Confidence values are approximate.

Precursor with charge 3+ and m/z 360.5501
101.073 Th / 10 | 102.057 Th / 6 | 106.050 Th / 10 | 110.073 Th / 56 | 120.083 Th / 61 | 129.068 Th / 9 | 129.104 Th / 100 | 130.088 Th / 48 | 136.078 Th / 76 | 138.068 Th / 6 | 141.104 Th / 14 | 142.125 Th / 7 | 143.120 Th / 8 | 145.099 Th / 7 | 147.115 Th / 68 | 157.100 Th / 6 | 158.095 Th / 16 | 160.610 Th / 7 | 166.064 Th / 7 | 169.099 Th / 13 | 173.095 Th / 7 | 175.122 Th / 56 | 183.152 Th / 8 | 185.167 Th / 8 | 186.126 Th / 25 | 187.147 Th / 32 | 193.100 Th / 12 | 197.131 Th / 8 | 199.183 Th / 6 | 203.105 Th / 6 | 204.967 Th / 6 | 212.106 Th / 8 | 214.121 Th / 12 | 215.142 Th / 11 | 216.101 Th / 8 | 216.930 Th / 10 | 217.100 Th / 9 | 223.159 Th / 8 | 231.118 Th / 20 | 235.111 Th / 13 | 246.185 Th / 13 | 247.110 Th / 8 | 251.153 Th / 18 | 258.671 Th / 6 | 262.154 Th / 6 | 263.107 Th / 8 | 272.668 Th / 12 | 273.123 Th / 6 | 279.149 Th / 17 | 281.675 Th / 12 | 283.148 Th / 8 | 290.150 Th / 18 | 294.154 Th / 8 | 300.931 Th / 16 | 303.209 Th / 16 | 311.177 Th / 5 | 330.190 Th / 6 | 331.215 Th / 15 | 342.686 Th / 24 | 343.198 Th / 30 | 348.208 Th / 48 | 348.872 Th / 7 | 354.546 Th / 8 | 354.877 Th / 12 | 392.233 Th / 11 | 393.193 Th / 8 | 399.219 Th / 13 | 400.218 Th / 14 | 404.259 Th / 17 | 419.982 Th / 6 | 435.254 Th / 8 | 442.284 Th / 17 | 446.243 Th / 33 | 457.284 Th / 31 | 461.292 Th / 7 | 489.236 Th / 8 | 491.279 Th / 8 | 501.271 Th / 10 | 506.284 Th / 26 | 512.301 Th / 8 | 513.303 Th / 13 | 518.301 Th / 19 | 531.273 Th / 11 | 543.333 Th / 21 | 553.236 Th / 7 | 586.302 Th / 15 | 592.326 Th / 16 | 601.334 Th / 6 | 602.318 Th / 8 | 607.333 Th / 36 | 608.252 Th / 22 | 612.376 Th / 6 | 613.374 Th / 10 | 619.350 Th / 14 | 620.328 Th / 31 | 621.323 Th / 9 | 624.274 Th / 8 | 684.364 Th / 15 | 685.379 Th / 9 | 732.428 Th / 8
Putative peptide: PIHLTNTGVK, probability 99%
Mods: none
Formula: C48H82N14O14
Monoisotopic mass: 1078.6135 Da
Error: +13.8 ppm
Intensity explained: 31%
Bonds covered: 8 of 9
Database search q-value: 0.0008
Protein's organism: Brochothrix thermosphacta
Measured neutral mass: 1078.628 Da
Peptide ends: one end was not made by the enzyme
Stretches of unproven order: P1-I2
Fragment annotation: 110.073 imm. H, 129.104 y1-H2O, 130.088 y1-NH3, 147.115 y1, 183.152 a2, 246.185 y2, 272.668 b5-H2O 2+, 273.123 internal NTG, 281.675 b5 2+, 303.209 y3, 348.208 b3, 354.546 precursor-H2O 3+, 354.877 precursor-NH3 3+, 404.259 y4, 435.254 y8 2+, 461.292 b4, 501.271 y5-NH3, 518.301 y5, 601.334 y6-H2O, 602.318 y6-NH3, 619.350 y6, 732.428 y7

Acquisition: Sample details: material: bacterial cells; medium: meat simulation medium; time: exponential growth phase. The protease here was trypsin. Tandem mass spectra were obtained on Q Exactive HF-X by means of HCD fragmentation.